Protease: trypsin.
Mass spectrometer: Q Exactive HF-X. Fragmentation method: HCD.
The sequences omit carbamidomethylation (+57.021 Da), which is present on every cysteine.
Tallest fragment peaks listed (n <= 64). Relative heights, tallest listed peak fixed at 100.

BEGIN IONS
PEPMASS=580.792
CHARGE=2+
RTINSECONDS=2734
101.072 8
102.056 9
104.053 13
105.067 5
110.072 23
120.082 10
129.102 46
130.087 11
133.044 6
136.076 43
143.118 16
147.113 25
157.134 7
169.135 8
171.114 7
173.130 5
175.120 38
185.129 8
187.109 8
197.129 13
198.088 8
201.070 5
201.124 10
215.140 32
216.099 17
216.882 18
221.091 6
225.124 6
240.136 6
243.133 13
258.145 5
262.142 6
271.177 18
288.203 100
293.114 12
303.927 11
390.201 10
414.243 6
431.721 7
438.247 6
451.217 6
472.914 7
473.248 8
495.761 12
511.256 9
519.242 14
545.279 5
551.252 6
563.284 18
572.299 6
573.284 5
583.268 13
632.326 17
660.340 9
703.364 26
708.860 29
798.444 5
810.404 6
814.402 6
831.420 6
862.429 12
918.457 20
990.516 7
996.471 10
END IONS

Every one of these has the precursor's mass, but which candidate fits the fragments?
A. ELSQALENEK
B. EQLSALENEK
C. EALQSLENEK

Which one? A, ELSQALENEK. For the b and y ions, the match counts are 8 for A, 5 for B and 4 for C.

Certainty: 0.99
Annotated peaks:
y1	147.113
y3	390.201
y4	519.242
y5	632.326
y6	703.364
y7	831.420
y8	918.457
b2	243.133
y1-H2O	129.102
y1-NH3	130.087
y2-H2O	258.145
y7-NH3	814.402
y8-NH3(2+)	451.217
b2-H2O	225.124
b5-H2O	511.256
b9-H2O	996.471
a1	102.056
a2	215.140
imm Q	101.072